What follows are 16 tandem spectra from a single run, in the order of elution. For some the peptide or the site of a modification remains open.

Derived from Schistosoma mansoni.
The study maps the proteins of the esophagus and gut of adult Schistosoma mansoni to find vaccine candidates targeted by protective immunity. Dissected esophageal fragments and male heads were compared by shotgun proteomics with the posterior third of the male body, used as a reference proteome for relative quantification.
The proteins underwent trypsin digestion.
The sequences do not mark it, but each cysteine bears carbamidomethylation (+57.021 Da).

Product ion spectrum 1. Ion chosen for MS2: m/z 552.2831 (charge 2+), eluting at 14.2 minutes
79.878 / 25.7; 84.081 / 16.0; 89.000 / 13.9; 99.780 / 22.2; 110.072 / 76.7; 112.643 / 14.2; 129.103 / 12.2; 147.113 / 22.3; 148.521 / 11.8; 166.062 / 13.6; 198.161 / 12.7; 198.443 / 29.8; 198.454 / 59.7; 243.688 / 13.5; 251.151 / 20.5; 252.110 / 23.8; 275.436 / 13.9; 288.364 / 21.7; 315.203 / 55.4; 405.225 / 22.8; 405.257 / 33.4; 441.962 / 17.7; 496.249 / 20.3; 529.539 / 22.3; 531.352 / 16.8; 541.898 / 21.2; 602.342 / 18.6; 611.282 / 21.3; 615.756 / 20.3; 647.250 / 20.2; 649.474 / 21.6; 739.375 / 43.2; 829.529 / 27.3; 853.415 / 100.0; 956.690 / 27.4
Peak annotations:
496.249	y4+
611.282	y5+ +D
739.375	y6+ +K
853.415	y7+ +N
251.151	b2+ +IH
84.081	immonium K-NH3
110.072	immonium H
Interpretation: IHNKDAYSR (99%)

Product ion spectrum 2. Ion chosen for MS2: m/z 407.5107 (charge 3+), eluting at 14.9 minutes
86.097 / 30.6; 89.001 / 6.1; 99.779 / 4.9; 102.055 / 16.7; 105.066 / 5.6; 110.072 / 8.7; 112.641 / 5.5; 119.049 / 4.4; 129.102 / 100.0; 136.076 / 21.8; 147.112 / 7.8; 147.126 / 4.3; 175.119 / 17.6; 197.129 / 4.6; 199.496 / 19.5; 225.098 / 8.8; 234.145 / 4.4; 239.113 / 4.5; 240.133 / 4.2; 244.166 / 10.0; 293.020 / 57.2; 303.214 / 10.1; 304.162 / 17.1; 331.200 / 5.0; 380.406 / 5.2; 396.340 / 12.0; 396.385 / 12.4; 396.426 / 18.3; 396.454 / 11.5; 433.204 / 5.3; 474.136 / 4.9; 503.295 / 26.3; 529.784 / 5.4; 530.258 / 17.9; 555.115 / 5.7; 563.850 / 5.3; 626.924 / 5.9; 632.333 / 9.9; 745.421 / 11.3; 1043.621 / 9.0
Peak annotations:
175.119	y1+ +R
304.162	y2+ +E
433.204	y3+ +E
530.258	y4+ +P
102.055	immonium E
110.072	immonium H
136.076	immonium Y
Interpretation: YSHTDSPEER (90%)

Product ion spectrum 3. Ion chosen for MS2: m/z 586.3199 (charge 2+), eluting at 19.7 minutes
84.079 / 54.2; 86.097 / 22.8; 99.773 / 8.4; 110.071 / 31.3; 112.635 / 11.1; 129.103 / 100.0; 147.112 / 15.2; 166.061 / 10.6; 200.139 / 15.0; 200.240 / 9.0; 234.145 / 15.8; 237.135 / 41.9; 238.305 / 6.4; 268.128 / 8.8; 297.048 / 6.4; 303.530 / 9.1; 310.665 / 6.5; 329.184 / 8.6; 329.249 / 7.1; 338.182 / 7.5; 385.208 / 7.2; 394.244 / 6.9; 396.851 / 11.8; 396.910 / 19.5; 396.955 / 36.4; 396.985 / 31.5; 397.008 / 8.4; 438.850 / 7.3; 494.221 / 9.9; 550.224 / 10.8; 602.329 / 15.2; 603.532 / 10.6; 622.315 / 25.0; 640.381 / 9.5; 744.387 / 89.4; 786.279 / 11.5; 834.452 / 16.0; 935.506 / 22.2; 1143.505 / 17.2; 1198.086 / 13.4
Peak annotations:
147.112	y1+ +K
234.145	y2+ +S
640.381	y6+
834.452	y8+ +HG
935.506	y9+ +T
237.135	b2+ +VH
338.182	b3+ +T
129.103	y1-H2O+
84.079	immonium K-NH3
86.097	immonium L/I
110.071	immonium H
Interpretation: VHTHGHGVLSK (99%)

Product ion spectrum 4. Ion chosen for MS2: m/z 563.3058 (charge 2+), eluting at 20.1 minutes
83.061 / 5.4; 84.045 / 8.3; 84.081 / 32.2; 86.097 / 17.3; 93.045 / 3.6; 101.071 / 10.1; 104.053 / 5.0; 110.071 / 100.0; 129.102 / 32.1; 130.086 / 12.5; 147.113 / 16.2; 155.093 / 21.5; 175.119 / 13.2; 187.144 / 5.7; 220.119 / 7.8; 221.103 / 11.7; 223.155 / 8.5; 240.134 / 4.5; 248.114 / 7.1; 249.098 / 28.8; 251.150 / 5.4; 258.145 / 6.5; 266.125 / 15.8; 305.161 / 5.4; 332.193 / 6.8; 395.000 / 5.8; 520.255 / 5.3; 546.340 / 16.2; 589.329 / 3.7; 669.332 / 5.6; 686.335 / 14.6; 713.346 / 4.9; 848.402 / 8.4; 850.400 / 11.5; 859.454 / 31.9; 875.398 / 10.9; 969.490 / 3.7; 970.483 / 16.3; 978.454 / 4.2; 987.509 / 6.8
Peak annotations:
147.113	y1+ +K
589.329	y5+
266.125	b2+ +QH
129.102	y1-H2O+
130.086	y1-NH3+
248.114	b2-H2O+
249.098	b2-NH3+
520.255	b5-NH3+
848.402	b8-H2O+
101.071	a1+
84.045	immonium Q-NH3
84.081	immonium K-NH3
86.097	immonium L/I
110.071	immonium H
Interpretation: QHGTLTNNIK (90%)

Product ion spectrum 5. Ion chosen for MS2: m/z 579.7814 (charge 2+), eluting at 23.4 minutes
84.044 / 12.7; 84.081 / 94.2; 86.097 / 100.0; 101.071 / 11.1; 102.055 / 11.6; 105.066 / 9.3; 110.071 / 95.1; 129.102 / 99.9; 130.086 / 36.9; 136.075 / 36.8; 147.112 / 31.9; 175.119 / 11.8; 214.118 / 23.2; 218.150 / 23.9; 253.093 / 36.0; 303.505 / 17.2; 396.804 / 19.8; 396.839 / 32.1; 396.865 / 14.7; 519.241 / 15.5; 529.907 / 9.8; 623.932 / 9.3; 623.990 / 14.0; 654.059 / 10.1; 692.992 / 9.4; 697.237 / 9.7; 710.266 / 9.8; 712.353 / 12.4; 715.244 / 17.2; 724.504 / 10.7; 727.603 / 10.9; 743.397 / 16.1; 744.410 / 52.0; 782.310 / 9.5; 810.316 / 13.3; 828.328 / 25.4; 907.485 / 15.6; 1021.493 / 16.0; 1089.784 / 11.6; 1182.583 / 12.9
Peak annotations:
147.112	y1+ +K
218.150	y2+ +A
1021.493	y9+
253.093	b2+ +HD
715.244	b6+
828.328	b7+ +L
129.102	y1-H2O+
130.086	y1-NH3+
697.237	b6-H2O+
810.316	b7-H2O+
84.081	immonium K-NH3
86.097	immonium L/I
110.071	immonium H
Interpretation: HDTCNSLLAK (99%)

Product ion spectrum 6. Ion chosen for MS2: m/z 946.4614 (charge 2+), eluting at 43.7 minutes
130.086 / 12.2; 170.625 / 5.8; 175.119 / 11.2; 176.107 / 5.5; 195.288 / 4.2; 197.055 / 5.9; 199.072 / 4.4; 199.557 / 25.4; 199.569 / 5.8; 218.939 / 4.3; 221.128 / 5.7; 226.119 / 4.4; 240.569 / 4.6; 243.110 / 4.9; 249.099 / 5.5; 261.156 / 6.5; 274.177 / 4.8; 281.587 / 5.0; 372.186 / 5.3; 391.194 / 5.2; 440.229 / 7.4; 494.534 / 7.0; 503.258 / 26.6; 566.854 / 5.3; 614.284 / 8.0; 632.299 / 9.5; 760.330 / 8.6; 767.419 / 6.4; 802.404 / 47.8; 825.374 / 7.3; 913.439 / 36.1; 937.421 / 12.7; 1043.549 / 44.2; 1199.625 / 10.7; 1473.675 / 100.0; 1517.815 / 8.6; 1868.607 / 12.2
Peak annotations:
261.156	y2+ +NK
503.258	y4+ +NQ
632.299	y5+ +E
802.404	y7+ +GL
1043.549	y9+ +IQ
130.086	y1-NH3+
372.186	y3-NH3+
614.284	y5-H2O+
913.439	y8-NH3+
221.128	a2+
243.110	internal NQ
Interpretation: FTSENNGVIQGLENQNK (90%)

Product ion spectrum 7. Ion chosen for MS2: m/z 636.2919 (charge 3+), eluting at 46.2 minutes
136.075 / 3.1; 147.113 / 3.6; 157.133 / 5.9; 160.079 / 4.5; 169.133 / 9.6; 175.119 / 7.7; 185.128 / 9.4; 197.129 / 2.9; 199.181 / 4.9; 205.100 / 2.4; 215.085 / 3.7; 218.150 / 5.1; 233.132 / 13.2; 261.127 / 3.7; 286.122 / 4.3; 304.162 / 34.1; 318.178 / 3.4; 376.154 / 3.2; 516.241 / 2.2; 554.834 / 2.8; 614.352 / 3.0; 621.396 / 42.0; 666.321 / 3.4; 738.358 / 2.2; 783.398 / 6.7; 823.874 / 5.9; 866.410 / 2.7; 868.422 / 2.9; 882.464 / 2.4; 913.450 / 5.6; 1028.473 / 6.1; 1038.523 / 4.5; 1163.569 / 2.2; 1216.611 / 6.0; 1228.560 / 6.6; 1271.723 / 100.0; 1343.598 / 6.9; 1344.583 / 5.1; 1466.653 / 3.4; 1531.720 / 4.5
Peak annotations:
175.119	y1+ +R
304.162	y2+ +E
516.241	y4+ +PD
1216.611	y10+
666.321	y11++ +D
1531.720	y13+ +AE
823.874	y14++ +D
261.127	b2+ +M(ox)L
376.154	b3+ +D
197.129	b2-CH4SO+
233.132	a2+
Interpretation: M(ox)LDAEDMVNTVRPDER (90%)

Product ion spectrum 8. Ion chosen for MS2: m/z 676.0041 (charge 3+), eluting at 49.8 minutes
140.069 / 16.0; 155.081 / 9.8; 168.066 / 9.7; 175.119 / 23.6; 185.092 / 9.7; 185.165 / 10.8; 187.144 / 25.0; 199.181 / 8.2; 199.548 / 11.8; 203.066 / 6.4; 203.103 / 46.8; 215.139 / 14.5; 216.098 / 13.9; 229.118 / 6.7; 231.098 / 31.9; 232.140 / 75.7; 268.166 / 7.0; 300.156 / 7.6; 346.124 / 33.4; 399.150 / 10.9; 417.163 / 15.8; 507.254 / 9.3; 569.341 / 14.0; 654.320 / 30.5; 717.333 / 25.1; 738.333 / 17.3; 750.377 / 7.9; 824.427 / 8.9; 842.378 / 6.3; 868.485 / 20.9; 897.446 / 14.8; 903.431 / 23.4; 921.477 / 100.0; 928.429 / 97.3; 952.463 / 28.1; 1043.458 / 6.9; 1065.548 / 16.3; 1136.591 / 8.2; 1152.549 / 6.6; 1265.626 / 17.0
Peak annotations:
175.119	y1+ +R
232.140	y2+ +G
717.333	y6+
928.429	y8+ +PN
1043.458	y9+ +D
231.098	b2+ +TE
346.124	b3+ +D
417.163	b4+ +A
399.150	b4-H2O+
203.103	a2+
229.118	internal ID
300.156	internal DAL
Interpretation: TEDALLAIRDPNPCIDGR (90%)
Probable co-eluting peptide: SDIDPGIFSTSGR (2+), giving b2+ 203.066, y5+ 507.254, y6+ 654.320, y8+ 824.427, y9+ 921.477

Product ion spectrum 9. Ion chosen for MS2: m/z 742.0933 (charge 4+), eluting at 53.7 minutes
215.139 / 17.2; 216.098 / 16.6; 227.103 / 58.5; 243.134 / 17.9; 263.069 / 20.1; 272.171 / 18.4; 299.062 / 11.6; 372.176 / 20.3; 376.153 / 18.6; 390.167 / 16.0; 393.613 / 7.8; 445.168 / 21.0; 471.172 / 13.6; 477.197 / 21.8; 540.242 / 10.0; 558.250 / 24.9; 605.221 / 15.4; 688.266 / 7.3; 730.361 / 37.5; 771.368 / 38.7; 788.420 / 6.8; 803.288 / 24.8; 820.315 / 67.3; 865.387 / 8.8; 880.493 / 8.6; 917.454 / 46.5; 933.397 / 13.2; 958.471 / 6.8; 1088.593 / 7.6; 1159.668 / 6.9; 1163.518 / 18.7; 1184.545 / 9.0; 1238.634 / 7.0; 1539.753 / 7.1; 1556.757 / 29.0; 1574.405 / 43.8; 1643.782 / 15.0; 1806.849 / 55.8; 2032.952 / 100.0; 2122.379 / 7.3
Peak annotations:
272.171	y2+ +PR
788.420	y6+
730.361	y11++
1556.757	y12+ +P
1643.782	y13+ +S
1806.849	y14+ +Y
2032.952	y16+ +PE
216.098	b2+ +TN
445.168	b4+ +ND
558.250	b5+ +L
820.315	b7+ +M(ox)D
933.397	b8+ +I
540.242	b5-H2O+
688.266	b6-NH3+
803.288	b7-NH3+
227.103	internal PE
263.069	internal M(ox)D
376.153	internal DLM(ox)
390.167	internal PEY
477.197	internal PEYS
Interpretation: TNNDLM(ox)DIPEYSPEYEHIWSSRPR (90%)

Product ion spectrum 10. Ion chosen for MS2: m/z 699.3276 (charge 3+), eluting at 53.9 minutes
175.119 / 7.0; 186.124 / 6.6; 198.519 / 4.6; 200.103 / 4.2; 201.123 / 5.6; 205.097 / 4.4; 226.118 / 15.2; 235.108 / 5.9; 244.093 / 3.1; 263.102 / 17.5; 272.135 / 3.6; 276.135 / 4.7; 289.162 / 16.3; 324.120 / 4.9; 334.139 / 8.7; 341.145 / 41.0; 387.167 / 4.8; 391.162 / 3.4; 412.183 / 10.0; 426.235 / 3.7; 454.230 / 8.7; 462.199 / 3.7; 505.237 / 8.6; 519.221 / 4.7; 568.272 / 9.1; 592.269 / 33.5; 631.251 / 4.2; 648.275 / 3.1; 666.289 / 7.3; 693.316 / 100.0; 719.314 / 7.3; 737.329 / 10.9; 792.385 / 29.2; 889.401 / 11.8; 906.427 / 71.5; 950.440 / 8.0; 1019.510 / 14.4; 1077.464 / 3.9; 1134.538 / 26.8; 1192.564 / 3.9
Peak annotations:
175.119	y1+ +R
289.162	y2+ +N
505.237	y4+ +SE
592.269	y5+ +S
693.316	y6+ +T
792.385	y7+ +V
906.427	y8+ +N
1019.510	y9+ +I
1134.538	y10+ +D
263.102	b2+ +FD
334.139	b3+ +A
462.199	b4+ +Q
519.221	b5+ +G
666.289	b6+ +F
737.329	b7+ +A
1077.464	b10+ +PQD
272.135	y2-NH3+
889.401	y8-NH3+
648.275	b6-H2O+
719.314	b7-H2O+
235.108	a2+
200.103	internal AQ
201.123	internal VT
205.097	internal GF
226.118	internal PQ
244.093	internal QD
276.135	internal GFA
341.145	internal PQD
412.183	internal APQD
454.230	internal PQDI
568.272	internal PQDIN
Interpretation: FDAQGFAPQDINVTSSENR (99%)

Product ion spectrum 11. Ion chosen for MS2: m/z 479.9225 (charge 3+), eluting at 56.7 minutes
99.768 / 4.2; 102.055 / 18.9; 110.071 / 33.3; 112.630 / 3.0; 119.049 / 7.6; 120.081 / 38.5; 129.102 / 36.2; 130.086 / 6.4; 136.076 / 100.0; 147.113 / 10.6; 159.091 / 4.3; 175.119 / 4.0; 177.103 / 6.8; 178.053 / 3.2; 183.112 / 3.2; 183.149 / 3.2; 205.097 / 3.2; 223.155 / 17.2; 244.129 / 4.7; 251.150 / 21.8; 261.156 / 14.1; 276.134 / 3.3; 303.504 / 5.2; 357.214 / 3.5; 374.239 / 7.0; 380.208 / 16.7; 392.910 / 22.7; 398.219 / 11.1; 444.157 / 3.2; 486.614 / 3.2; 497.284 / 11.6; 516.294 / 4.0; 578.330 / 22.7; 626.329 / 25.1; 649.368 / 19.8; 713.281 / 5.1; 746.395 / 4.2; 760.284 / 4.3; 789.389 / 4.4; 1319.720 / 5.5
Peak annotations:
147.113	y1+ +K
261.156	y2+ +N
374.239	y3+ +L
578.330	y5+ +GF
649.368	y6+ +A
251.150	b2+ +HI
398.219	b3+ +F
497.284	b4+ +V
626.329	b5+ +E
789.389	b6+ +Y
129.102	y1-H2O+
130.086	y1-NH3+
244.129	y2-NH3+
357.214	y3-NH3+
380.208	b3-H2O+
223.155	a2+
177.103	internal GF-CO
205.097	internal GF
276.134	internal AGF
102.055	immonium E
110.071	immonium H
120.081	immonium F
136.076	immonium Y
Interpretation: HIFVEYAGFLNK (99%)

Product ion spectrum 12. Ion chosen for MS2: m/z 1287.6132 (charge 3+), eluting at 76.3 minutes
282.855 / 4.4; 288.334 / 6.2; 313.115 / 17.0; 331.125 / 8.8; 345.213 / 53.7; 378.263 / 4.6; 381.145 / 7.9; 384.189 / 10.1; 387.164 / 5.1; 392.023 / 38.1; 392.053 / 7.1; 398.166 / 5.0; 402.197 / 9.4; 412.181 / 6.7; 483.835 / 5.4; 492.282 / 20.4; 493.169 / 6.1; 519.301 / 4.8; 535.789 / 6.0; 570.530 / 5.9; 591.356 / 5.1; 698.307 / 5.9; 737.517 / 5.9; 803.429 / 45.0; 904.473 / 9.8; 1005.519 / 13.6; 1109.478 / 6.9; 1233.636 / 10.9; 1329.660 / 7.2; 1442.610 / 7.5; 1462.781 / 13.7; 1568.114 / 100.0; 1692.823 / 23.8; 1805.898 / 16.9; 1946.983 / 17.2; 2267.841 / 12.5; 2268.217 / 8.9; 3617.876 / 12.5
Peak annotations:
345.213	y3+ +PTK
492.282	y4+ +F
591.356	y5+ +V
803.429	y7+ +PD
904.473	y8+ +T
1005.519	y9+ +T
1233.636	y11+ +DI
1462.781	y13+ +TK
1692.823	y15+ +DD
1805.898	y16+ +I
331.125	b4+
313.115	b4-H2O+
412.181	b5-H2O+
698.307	b8-H2O+
387.164	internal AEW
402.197	internal SVSQ
Interpretation: GGESVSQAEWFTETQYLAAIDDTKDITTPDVFPTK (90%)

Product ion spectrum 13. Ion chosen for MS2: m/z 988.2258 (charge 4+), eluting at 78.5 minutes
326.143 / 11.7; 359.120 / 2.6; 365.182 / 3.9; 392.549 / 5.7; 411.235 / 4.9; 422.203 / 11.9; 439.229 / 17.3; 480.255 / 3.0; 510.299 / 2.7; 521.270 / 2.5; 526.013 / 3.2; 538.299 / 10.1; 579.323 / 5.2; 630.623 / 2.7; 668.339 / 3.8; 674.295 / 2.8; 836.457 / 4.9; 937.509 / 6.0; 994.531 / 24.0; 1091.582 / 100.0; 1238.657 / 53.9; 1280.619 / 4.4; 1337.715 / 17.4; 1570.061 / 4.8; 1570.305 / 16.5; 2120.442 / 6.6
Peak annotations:
480.255	y4+
579.323	y5+ +V
836.457	y8+ +GSI
937.509	y9+ +T
994.531	y10+ +G
1091.582	y11+ +P
1238.657	y12+ +F
1337.715	y13+ +V
326.143	internal PGGN
359.120	internal NED
439.229	internal PGGNI
538.299	internal PGGNIV
Interpretation: GTAYINNGACFYATNEDAQLPGGNIVFPGTGSIVSAFR (60%); alternatively something else (40%)

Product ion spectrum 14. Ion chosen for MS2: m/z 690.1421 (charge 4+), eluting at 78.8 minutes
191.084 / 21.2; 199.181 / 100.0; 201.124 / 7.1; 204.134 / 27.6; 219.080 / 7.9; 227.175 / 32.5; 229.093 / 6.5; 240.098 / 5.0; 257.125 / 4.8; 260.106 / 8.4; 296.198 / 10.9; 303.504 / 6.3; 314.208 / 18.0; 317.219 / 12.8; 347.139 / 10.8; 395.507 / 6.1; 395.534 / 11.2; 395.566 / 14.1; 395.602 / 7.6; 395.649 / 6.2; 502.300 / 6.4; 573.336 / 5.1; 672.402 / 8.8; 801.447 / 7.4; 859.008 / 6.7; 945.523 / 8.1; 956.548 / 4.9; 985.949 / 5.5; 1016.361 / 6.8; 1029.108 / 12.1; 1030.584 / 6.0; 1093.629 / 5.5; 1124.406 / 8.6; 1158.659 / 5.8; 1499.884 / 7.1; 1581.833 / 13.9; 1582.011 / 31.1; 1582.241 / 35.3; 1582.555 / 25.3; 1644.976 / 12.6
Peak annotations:
204.134	y2+ +GK
317.219	y3+ +I
502.300	y5+ +NA
672.402	y7+ +GI
801.447	y8+ +E
1644.976	y15+
1029.108	y20++
227.175	b2+ +II
314.208	b3+ +S
296.198	b3-H2O+
199.181	a2+
191.084	internal SM-CO
201.124	internal IS
219.080	internal SM
229.093	internal GGN
257.125	internal QQ
260.106	internal MQ
347.139	internal SMQ
Interpretation: IISMQQGGNLAAVYKRLIEGINAIGK (90%)

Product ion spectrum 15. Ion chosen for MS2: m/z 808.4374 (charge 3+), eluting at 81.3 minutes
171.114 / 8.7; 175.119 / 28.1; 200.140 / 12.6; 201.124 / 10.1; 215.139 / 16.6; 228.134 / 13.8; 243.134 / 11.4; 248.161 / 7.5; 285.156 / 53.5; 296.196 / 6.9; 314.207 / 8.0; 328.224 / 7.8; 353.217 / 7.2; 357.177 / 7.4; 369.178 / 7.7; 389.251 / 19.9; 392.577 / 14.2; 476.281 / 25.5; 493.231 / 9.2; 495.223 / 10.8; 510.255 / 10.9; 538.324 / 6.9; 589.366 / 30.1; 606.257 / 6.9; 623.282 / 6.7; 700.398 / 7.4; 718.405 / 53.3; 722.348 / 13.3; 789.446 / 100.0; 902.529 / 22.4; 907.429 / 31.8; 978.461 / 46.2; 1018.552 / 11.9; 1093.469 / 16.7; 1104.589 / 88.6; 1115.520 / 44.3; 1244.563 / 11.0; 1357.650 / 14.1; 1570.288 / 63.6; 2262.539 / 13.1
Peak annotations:
248.161	y2+ +TK
495.223	y4+ +CS
623.282	y5+ +Q
722.348	y6+ +V
907.429	y8+ +AN
978.461	y9+ +A
1115.520	y10+ +H
1244.563	y11+ +E
1357.650	y12+ +L
171.114	b2+ +IG
285.156	b3+ +N
606.257	y5-NH3+
510.255	b5-NH3+
296.196	internal LVT-H2O
314.207	internal LVT
328.224	internal TLL
357.177	internal NLE
Interpretation: IGNLELVTLLLEHAANVQCSTK (99%)
Probable co-eluting peptide: VSYELQNSGDLISDIAEISTIR (3+), giving y1+ 175.119, y3+ 389.251, y4+ 476.281, y5+ 589.366, y6+ 718.405, y7+ 789.446, y8+ 902.529, y10+ 1104.589

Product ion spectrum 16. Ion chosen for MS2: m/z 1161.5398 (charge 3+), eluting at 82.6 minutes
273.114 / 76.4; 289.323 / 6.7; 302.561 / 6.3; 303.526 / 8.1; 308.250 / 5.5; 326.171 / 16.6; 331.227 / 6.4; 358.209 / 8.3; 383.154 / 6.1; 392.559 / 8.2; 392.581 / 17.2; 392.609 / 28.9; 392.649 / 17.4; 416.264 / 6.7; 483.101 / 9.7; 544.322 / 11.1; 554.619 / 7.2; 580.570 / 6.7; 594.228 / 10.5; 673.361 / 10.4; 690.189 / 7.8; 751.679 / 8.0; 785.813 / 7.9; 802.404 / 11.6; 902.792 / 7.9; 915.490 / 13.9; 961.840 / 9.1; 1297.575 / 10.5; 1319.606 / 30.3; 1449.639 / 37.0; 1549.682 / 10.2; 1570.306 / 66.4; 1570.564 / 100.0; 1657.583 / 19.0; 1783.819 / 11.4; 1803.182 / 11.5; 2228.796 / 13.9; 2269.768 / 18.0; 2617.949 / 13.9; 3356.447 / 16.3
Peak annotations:
416.264	y3+ +LQR
544.322	y4+ +Q
673.361	y5+ +E
802.404	y6+ +E
915.490	y7+ +I
1449.639	y11+
273.114	b3+ +SNA
326.171	internal PEV
Interpretation: SNAIPEVPSNVDFDTNFSVMCNEIEEQLQR (60%); alternatively something else (40%)